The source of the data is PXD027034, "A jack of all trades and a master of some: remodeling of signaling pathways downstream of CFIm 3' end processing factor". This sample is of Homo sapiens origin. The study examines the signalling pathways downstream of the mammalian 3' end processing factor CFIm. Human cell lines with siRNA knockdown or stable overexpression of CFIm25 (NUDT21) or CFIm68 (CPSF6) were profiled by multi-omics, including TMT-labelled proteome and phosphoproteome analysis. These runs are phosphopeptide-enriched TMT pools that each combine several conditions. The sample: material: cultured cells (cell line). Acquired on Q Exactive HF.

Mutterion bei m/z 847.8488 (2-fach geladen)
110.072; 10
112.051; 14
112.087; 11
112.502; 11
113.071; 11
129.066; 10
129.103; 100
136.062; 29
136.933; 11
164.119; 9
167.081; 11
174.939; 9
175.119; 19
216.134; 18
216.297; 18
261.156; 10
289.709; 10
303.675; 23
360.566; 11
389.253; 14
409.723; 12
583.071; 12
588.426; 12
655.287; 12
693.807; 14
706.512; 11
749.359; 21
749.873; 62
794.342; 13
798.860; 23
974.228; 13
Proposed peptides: not identified